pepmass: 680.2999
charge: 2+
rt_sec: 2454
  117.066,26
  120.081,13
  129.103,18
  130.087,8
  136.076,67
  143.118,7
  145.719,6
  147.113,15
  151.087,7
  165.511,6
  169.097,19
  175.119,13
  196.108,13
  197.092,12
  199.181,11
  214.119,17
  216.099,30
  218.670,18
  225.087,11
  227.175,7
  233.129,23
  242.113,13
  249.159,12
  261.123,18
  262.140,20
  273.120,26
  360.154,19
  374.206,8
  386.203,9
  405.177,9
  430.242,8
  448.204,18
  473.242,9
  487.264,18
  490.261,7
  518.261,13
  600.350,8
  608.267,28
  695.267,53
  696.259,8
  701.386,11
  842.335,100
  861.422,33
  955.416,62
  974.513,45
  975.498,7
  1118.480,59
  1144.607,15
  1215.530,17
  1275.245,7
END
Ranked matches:
1) [Carbamidomethyl]-SPYLFSC[Carbamidomethyl]GEDK (moderate, 80%)
Matched peaks: {"a1": 117.066, "immonium F": 120.081, "y1-H2O": 129.103, "y1-NH3": 130.087, "immonium Y": 136.076, "y1": 147.113, "a2": 214.119, "internal PY-CO": 233.129, "b2": 242.113, "internal PY": 261.123, "y2": 262.140, "internal PYL": 374.206, "b3": 405.177, "y4": 448.204, "b4": 518.261, "y10^2+": 608.267, "y6": 695.267, "y7": 842.335, "y8": 955.416, "y9": 1118.480, "y10": 1215.530}

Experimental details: Taxonomy: Homo sapiens. The digest was prepared with trypsin. Instrument: Q Exactive, HCD.